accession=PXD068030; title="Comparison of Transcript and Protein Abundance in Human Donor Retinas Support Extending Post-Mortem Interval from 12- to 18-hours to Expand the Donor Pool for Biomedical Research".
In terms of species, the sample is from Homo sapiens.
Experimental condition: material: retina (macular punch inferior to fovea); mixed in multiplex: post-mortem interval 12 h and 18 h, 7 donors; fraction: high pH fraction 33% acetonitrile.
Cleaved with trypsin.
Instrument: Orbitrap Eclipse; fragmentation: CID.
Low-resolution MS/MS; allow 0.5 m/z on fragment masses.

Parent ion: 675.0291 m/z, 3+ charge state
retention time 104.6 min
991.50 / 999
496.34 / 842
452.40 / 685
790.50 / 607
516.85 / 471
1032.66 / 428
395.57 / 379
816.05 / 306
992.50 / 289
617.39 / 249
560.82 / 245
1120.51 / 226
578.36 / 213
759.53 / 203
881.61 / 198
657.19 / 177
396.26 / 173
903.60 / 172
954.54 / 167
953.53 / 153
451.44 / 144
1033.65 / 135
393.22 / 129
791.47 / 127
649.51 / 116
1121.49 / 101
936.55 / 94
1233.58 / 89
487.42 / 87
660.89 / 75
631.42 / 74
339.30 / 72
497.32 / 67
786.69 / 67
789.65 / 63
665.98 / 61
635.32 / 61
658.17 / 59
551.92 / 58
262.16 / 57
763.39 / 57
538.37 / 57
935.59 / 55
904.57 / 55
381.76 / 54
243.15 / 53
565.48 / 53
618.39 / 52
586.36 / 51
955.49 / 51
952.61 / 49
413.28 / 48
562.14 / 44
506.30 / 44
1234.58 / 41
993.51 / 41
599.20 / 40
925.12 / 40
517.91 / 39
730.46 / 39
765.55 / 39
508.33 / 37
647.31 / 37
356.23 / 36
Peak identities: y2 +SR = 262.16 | y3 +M = 393.22 | y4 +L = 506.30 | y5 +E = 635.32 | y6 +Q = 763.39 | y8 +PM = 991.50 | y8++ = 496.34 | y9 +E = 1120.51 | y9++ = 560.82 | y10 +L = 1233.58 | b2 +(tmtpro)-LC(cam) = 578.36 | b4 +VI = 790.50 | b5 +L = 903.60 | b5++ = 452.40 | b6 +E = 1032.66 | b6++ = 516.85 | b7++ +P = 565.48 | b10++ +MQE = 759.53 | b11++ +L = 816.05 | b12++ +M = 881.61 | b13++ +S = 925.12 | y8-H2O++ = 487.42 | y9-H2O++ = 551.92 | a3 = 649.51 | y10++ or y5-H2O = 617.39 | b4 isotope = 791.47 | b5 isotope = 904.57 | y8 isotope = 992.50 | b6 isotope = 1033.65 | y9 isotope = 1121.49 | y10 isotope = 1234.58
Call: (tmtpro)-LC(cam)VILEPMQELMSR
Certainty: very high, 99%
Mods: a TMTpro tag on the N-terminus and carbamidomethylation on C2
Formula: C81[13C]7H152N20[15N]2O25S3
Mass error: +0.9 ppm
Bonds covered: 11 of 13
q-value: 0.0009
Stretches of unproven order: L1-C2, V3-I4